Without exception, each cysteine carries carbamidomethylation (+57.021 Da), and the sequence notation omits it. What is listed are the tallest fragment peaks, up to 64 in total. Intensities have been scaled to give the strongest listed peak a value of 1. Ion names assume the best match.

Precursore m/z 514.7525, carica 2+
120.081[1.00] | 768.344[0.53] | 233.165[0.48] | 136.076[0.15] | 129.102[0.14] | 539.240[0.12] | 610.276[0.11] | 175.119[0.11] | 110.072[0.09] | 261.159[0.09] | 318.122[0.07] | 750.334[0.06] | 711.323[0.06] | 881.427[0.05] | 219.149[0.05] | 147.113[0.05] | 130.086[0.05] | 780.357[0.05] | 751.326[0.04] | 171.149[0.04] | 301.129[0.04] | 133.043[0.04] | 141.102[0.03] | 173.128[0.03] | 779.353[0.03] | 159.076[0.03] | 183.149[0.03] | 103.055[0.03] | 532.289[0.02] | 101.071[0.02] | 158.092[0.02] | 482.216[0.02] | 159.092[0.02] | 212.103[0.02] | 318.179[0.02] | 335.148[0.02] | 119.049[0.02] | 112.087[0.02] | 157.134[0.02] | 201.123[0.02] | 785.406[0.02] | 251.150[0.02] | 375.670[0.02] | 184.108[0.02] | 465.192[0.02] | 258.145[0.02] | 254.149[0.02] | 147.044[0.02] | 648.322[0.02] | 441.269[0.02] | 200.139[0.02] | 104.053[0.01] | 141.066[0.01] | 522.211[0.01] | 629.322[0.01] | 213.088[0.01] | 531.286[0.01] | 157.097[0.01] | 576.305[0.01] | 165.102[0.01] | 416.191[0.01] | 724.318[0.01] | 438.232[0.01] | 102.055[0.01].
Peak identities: 175.119 [y1 +R] | 335.148 [y2 +C] | 482.216 [y3 +F] | 539.240 [y4 +G] | 610.276 [y5 +A] | 711.323 [y6 +T] | 768.344 [y7 +G] | 881.427 [y8 +L] | 261.159 [b2 +FL] | 318.179 [b3 +G] | 158.092 [y1-NH3] | 318.122 [y2-NH3] | 465.192 [y3-NH3] | 522.211 [y4-NH3] | 750.334 [y7-H2O] | 375.670 [y7-H2O^2] | 233.165 [a2] | 141.066 [internal GT-H2O] | 159.076 [internal GT] | 112.087 [immonium R-NH3] | 120.081 [immonium F] | 133.043 [immonium C(cam)]
Proposed sequence: FLGTAGFCR
Reliability: secure
Modified residues: only the fixed ones | Theoretical neutral mass: 1027.4909 Da | Bond coverage: 8 of 8 | Neutral mass: 1027.490 Da | Termini: one end was not made by the enzyme | Residues the ladder does not order: none

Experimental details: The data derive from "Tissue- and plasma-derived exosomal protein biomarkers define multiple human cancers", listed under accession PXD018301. Organisms in this study: Homo sapiens and Mus musculus. Conditions of this sample: strain: Pan02 (pancreatic cancer cell line); material: exosomes from cell culture supernatant; extract: sequential ultracentrifugation, tryptic digest. The proteins were cleaved with trypsin. The fragments were produced by HCD.